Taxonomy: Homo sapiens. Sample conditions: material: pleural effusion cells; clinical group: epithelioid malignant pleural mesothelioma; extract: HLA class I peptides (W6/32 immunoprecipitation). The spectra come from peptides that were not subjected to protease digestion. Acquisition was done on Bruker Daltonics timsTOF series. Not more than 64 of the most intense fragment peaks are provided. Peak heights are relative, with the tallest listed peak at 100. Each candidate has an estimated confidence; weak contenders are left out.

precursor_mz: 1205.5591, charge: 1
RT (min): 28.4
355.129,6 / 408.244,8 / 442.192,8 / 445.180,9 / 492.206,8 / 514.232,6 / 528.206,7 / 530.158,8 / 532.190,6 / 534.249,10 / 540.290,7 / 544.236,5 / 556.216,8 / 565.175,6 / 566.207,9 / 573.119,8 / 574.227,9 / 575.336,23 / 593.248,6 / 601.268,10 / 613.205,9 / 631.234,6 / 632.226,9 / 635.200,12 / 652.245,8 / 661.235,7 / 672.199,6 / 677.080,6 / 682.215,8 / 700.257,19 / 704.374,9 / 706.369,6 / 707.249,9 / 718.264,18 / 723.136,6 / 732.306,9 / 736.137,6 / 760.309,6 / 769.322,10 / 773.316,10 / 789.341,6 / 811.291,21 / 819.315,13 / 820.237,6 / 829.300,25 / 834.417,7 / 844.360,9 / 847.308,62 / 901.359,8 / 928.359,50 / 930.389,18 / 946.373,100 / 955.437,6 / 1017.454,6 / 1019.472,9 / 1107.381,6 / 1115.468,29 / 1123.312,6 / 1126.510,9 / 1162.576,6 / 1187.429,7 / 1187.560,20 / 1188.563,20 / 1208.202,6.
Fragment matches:
y5 575.336
b5 631.234
b6-H2O 700.257
y6 704.374
b6 718.264
a7 819.315
b7-H2O 829.300
b7 847.308
b8-H2O 928.359
b8 946.373
precursor-H2O 1187.560
precursor-H2O isotope 1188.563
Peptide candidates:
1. GEWEESEVKL (firm, 99%)
Elemental formula: C53H80N12O20
Calculated monoisotopic mass: 1204.5612 Da
Error: -7.8 ppm
Share of listed intensity explained: 46%
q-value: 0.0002
Protein's organism: Homo sapiens
Precursor neutral mass: 1204.552 Da